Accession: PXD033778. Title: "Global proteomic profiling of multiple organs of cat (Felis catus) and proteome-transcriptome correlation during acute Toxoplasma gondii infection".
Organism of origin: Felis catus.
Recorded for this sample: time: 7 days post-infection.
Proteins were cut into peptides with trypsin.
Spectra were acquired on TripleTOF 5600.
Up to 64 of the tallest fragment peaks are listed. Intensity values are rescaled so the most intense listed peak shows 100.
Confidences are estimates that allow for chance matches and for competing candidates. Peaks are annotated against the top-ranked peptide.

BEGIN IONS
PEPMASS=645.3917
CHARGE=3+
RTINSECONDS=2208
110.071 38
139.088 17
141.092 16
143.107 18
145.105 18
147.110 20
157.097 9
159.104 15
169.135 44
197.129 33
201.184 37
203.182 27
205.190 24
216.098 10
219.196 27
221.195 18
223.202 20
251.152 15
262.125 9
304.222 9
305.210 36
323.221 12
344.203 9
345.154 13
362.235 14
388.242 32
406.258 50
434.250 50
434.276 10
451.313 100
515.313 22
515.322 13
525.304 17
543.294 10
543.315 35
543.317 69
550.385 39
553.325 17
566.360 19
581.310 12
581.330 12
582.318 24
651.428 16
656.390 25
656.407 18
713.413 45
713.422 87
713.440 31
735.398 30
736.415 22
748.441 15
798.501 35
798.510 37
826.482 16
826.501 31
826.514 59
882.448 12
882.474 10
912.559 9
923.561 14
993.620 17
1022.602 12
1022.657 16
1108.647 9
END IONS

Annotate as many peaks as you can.
ion	m/z
y1 +K[+304.2054]	451.313
y2 +V	550.385
y3 +T	651.428
y5 +FN	912.559
y7 +PV	1108.647
b1 +[+304.2054]-T	406.258
b2 +H	543.317
b3 +L	656.407
b4 +G	713.422
b5 +L	826.514
b6 +P	923.561
y4-NH3	748.441
y6-H2O	993.620
b2-H2O	525.304
a2	515.322
a5	798.510
H immonium	110.071
whole tag	305.210

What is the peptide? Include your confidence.
[+304.2054]-THLGLPVFNTVK[+304.2054]
Confidence: very strong, 99%

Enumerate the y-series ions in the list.
y1, y2, y3, y5 and y7.

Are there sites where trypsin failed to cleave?
No missed cleavages.